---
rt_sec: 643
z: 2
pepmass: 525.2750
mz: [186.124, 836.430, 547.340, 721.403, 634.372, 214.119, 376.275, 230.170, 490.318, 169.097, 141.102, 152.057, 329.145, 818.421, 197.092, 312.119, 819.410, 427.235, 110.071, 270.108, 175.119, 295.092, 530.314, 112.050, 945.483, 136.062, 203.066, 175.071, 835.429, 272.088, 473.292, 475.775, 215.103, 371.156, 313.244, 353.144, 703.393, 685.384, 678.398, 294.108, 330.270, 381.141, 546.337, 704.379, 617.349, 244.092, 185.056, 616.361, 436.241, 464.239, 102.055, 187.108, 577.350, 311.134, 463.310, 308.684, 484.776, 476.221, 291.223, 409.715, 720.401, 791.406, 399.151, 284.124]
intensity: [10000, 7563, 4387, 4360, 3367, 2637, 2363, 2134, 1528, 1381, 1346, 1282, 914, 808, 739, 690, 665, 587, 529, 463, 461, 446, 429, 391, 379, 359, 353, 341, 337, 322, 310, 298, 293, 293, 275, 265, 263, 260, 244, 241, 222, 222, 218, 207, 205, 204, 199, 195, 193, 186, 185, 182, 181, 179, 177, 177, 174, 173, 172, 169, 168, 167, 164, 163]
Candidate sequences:
- NVDSSGNK(tmt) [99%]
Modifications: a TMT 6/10/11-plex tag on K8; Share of listed intensity explained: 78%; From protein: Scaffold attachment factor B1 (SAFB, Q15424); Neutral mass: 1048.535 Da
Annotation:
175.07 int SS
185.06 int DS-H2O
186.12 a2
187.11 int VD-CO
197.09 b2-NH3
203.07 int DS
214.12 b2
215.10 int VD
230.17 intact tag
308.68 y4-H2O(2+)
311.13 b3-H2O
312.12 b3-NH3
329.15 b3
376.28 y1
399.15 b4-NH3
409.72 y6-H2O(2+)
473.29 y2-NH3
490.32 y2
530.31 y3-NH3
547.34 y3
616.36 y4-H2O
617.35 y4-NH3
634.37 y4
703.39 y5-H2O
704.38 y5-NH3
721.40 y5
818.42 y6-H2O
819.41 y6-NH3
836.43 y6

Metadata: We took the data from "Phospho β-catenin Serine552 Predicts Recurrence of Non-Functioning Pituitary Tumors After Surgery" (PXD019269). The specimen is from Homo sapiens. Experimental condition: material: pituitary tumour tissue; clinical group: non-functioning pituitary tumour; extract: TiO2 phosphopeptide enrichment; tmt channels: non-invasive/non-recurrent (126), invasive (127, 129), recurrent (130); fraction: bRPLC fraction 2. The digesting enzyme was trypsin. Instrument = LTQ Orbitrap; fragmentation = HCD.